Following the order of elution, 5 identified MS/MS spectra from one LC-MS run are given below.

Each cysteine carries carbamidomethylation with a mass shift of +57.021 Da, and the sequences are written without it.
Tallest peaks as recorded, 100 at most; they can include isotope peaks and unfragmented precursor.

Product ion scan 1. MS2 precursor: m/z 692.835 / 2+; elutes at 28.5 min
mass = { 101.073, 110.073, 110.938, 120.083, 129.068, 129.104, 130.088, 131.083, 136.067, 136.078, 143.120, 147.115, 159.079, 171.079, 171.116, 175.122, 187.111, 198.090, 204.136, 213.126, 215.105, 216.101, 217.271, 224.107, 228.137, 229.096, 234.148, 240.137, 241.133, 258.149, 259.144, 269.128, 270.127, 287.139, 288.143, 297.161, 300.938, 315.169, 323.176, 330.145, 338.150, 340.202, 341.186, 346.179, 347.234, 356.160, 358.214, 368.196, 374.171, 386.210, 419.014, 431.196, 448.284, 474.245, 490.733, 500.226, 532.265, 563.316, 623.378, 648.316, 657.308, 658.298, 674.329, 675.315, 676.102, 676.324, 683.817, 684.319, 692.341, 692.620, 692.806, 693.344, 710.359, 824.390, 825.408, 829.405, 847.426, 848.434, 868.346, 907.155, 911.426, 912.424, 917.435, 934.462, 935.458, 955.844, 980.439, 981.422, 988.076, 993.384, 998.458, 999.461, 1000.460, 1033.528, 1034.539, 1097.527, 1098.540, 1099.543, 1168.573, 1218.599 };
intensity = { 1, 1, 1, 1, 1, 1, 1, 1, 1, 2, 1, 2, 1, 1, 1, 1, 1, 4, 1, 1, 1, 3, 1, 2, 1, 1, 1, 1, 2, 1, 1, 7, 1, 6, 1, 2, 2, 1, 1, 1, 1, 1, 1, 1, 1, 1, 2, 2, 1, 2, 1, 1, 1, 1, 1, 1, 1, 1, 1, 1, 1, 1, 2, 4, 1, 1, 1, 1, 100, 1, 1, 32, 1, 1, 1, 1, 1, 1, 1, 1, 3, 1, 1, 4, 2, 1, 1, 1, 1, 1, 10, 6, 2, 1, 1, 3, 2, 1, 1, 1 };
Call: GASAVSSNM[+15.9949]DTSLK isolated at M+1, probability 99%
Fragment matches:
998.458,y9
269.128,b4-H2O
287.139,b4
999.461,y9 M+1
934.462,y9-CH4SO
198.090,b3-H2O
911.426,y8
216.101,b3
1097.527,y10
386.210,b5
358.214,a5
935.458,y9-CH4SO M+1
1098.540,y10 M+1
674.329,b8
147.115,y1
1000.460,y9 M+2
368.196,b5-H2O
129.068,b2
129.104,y1-H2O
101.073,a2
824.390,y7
1033.528,y10-CH4SO
448.284,y4
159.079,int(AS)
912.424,y8 M+1
847.426,y8-CH4SO
187.111,int(VS)
347.234,y3
259.144,a4
258.149,int(SAV)
980.439,y9-H2O
131.083,int(AS-CO)
288.143,b4 M+1
490.733,y9-H2O²⁺
130.088,y1-NH3
143.120,int(AV-CO)
1034.539,y10-CH4SO M+1
171.116,int(AV)
981.422,y9-NH3
563.316,y5
683.817,precursor-NH3²⁺
848.434,y8-CH4SO M+1
1168.573,y11
240.137,int(SAV-H2O)
1099.543,y10 M+2
710.359,y6
684.319,precursor-NH3²⁺ M+1

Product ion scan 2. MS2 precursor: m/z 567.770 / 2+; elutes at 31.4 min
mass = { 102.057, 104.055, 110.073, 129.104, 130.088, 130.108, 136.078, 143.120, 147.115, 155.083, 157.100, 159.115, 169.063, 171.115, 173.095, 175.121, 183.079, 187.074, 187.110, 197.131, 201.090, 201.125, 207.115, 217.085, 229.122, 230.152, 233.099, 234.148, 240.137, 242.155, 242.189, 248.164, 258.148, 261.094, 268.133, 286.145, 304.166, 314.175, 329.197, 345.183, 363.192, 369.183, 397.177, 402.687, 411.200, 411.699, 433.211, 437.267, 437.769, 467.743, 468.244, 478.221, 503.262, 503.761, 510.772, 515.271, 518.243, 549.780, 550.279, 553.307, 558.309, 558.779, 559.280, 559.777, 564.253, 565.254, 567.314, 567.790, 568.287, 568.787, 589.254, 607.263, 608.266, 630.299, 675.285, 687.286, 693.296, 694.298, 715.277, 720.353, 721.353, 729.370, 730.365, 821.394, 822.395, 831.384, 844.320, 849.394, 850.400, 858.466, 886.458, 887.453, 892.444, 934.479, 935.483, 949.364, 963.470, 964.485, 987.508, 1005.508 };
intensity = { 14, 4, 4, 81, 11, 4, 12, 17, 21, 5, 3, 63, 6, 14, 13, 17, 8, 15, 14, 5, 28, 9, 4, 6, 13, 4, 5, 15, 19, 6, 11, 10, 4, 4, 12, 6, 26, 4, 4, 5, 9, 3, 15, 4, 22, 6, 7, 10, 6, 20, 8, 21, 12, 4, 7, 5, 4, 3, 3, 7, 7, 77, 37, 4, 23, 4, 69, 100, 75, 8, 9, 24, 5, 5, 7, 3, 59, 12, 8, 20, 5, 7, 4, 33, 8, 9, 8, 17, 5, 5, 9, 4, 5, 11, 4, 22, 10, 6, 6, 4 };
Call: EGVEIEN[+0.9840]ESK, probability 99%
Fragment matches:
129.104,y1-H2O
607.263,y5
478.221,y4
147.115,y1
720.353,y6
849.394,y7
397.177,b4-H2O
234.148,y2
187.074,b2
102.057,a1
268.133,b3-H2O
130.088,y1-NH3
363.192,y3
831.384,y7-H2O
589.254,y5-H2O
286.145,b3
169.063,b2-H2O
850.400,y7 M+1
608.266,y5 M+1
721.353,y6 M+1
345.183,y3-H2O
258.148,a3
130.108,y1-H2O M+1

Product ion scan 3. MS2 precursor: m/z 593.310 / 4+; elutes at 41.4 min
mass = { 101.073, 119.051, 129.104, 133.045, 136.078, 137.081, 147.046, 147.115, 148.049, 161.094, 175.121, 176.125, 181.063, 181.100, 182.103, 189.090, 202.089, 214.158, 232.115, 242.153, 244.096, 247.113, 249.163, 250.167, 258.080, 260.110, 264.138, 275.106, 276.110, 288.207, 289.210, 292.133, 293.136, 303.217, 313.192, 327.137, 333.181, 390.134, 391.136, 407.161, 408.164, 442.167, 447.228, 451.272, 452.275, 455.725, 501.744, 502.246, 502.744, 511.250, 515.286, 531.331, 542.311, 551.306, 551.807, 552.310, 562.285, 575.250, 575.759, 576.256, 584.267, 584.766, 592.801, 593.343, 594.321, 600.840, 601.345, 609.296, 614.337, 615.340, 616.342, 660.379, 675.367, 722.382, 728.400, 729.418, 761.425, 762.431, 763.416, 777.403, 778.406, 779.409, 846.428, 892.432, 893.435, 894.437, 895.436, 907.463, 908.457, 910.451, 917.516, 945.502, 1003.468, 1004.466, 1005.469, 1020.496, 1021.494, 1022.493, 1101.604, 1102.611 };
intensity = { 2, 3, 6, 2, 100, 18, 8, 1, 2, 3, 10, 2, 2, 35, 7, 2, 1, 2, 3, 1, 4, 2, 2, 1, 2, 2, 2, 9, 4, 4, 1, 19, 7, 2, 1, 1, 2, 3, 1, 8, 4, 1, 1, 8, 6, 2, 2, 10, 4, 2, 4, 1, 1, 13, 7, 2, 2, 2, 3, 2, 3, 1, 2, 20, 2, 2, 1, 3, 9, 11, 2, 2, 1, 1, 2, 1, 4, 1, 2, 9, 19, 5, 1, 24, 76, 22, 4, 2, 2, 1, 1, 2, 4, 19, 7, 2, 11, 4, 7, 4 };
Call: TSSKPYVM[+15.9949]VCVPSGVTEVEKR isolated at M+1, probability 99%
Fragment matches:
136.078,imm. Y
893.435,b8-H2O M+1
892.432,b8-H2O
894.437,b8-H2O M+2
137.081,imm. Y M+1
551.306,y10²⁺
175.121,y1
551.807,y10²⁺ M+1
1101.604,y10
761.425,y6
895.436,b8-H2O M+3
1102.611,y10 M+1
161.094,a2
189.090,b2
600.840,y11²⁺
455.725,b8²⁺
660.379,y5
303.217,y2
552.310,y10²⁺ M+2
133.045,imm. C(cam)
176.125,y1 M+1
917.516,y8
762.431,y6 M+1
313.192,int(SKP)
846.428,b16-H2O²⁺
601.345,y11²⁺ M+1
531.331,y4
910.451,b8

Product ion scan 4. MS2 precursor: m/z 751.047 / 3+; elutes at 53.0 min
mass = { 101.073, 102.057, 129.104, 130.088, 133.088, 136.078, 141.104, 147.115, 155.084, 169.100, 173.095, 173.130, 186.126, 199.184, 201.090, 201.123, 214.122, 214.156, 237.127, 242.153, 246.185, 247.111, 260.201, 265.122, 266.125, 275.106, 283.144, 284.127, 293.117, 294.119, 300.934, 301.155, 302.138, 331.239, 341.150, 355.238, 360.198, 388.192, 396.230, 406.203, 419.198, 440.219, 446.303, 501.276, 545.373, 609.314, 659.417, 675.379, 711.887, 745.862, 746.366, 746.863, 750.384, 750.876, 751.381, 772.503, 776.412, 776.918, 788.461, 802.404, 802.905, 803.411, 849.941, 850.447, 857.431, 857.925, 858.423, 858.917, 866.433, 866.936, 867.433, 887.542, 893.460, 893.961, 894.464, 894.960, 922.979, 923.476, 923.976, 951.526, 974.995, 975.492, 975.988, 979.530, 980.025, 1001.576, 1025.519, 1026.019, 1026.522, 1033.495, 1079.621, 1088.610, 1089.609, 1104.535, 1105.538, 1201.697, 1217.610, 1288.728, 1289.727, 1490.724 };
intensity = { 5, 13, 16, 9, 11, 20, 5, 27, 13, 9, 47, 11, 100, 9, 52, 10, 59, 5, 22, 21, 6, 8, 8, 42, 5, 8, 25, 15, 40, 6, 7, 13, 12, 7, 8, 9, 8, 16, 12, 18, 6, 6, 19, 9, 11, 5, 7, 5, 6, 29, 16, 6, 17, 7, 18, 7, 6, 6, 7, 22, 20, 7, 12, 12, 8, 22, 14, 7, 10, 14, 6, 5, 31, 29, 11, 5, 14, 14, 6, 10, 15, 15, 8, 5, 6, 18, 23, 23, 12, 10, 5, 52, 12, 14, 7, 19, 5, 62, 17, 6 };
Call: EYIIQLGSELANEDAKEAEK isolated at M+1, probability 90%
Fragment matches:
265.122,a2
293.117,b2
745.862,y14²⁺
147.115,y1
802.404,y15²⁺
857.925,y16-NH3²⁺
136.078,imm. Y
802.905,y15²⁺ M+1
406.203,b3
388.192,b3-H2O
746.366,y14²⁺ M+1
129.104,y1-H2O
922.979,y17²⁺
858.423,y16-NH3²⁺ M+1
866.936,y16²⁺ M+1
1104.535,y10
923.476,y17²⁺ M+1
102.057,a1
866.433,y16²⁺
1033.495,y9
501.276,b4-H2O
130.088,y1-NH3
355.238,int(IIQ)
275.106,b2-H2O
857.431,y16-H2O²⁺
1105.538,y10 M+1
858.917,y16-NH3²⁺ M+2
803.411,y15²⁺ M+2
923.976,y17²⁺ M+2
746.863,y14²⁺ M+2
294.119,b2 M+1
867.433,y16²⁺ M+2
980.025,y18²⁺ M+1
1490.724,y14
266.125,a2 M+1
979.530,y18²⁺
609.314,y11²⁺
1217.610,y11
675.379,y6
101.073,imm. Q

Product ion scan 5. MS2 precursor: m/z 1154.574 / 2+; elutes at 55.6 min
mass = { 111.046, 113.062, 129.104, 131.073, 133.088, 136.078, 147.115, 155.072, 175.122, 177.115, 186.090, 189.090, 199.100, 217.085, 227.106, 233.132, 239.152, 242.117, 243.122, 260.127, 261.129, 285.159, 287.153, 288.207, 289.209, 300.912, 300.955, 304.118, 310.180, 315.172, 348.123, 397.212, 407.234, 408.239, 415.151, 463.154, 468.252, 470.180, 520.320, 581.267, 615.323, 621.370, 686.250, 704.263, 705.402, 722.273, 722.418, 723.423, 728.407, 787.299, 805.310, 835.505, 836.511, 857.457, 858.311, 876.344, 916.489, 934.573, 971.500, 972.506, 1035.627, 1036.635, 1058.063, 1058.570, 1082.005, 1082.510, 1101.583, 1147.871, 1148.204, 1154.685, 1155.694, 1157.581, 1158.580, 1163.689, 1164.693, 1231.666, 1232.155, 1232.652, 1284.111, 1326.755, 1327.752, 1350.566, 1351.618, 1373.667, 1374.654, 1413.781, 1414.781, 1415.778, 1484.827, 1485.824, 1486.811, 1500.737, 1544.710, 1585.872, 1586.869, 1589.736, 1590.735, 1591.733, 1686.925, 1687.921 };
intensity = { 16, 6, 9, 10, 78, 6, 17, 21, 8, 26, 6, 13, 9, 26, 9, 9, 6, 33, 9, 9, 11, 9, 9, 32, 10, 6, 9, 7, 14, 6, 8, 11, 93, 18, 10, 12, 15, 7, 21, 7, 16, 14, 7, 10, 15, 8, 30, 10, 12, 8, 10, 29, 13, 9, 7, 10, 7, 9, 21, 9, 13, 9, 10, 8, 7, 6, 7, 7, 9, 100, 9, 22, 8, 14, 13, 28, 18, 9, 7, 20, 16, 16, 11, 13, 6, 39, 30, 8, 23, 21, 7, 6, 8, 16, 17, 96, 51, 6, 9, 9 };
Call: GTTMDDTTASYQTVLTTLPYK isolated at M+1, probability 99%
Fragment matches:
407.234,y3
1413.781,y12
242.117,b3-H2O
1414.781,y12 M+1
722.418,y6
835.505,y7
1484.827,y13
1485.824,y13 M+1
520.320,y4
1326.755,y11
408.239,y3 M+1
1586.869,y14 M+1
147.115,y1
1327.752,y11 M+1
1585.872,y14
1163.689,y10
310.180,y2
621.370,y5
1035.627,y9
1164.693,y10 M+1
836.511,y7 M+1
463.154,int(TMDD)
704.263,b7-H2O
805.310,b8-H2O
723.423,y6 M+1
876.344,b9-H2O
260.127,b3
934.573,y8
1036.635,y9 M+1
243.122,b3-H2O M+1
1687.921,y15 M+1
129.104,y1-H2O
1686.925,y15
722.273,b7
1415.778,y12 M+2
136.078,imm. Y

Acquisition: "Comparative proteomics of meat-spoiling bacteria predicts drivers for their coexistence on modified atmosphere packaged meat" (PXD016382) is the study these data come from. Peptides were generated by digestion with trypsin. Setup: Q Exactive HF-X, HCD.